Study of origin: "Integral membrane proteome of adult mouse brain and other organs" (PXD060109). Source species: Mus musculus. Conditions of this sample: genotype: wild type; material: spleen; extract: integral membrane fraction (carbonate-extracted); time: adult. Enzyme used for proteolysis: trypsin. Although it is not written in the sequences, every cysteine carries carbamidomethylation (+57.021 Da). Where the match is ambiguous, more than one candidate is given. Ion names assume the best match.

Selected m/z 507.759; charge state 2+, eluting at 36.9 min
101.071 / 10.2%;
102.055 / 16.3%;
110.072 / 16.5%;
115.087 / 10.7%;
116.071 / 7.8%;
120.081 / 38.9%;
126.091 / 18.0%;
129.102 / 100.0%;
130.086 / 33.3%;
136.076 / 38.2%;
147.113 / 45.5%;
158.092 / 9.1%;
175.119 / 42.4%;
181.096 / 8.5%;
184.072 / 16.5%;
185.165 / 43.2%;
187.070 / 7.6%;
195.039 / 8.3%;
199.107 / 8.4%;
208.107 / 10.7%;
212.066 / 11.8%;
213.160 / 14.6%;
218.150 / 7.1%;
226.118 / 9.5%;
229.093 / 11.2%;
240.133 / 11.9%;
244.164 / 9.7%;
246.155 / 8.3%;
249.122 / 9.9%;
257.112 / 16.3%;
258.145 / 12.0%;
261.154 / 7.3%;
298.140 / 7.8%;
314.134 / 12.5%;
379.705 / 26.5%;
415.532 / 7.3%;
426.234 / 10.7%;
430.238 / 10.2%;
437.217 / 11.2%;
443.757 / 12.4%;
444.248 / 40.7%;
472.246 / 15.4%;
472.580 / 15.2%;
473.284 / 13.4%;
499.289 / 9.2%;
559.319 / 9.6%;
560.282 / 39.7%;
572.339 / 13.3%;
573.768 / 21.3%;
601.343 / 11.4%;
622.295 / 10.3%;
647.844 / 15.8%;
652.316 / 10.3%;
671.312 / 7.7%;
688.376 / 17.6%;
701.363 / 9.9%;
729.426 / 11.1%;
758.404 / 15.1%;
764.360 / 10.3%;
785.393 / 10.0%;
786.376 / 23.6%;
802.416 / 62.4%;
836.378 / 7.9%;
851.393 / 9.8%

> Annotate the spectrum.
y1 +K 147.113
y4 +PAE 444.248
y5 +K 572.339
y7 +GE 758.404
y7++ 379.705
y8++ +D 437.217
b2 +(fo)-LD 257.112
b3 +G 314.134
y1-H2O 129.102
y1-NH3 130.086
y2-H2O 258.145
y4-H2O 426.234
int(PAE) 298.140
immonium E 102.055

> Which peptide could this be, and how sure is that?
  (fo)-LDGEKPAEK | probable

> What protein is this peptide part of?
Ras-related protein Rab-27B (Rab27b, Q99P58), residues 206 to 214.

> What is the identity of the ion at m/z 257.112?
Peak m/z 257.112 -> b2: the first 2 residues (LD), charge 1+.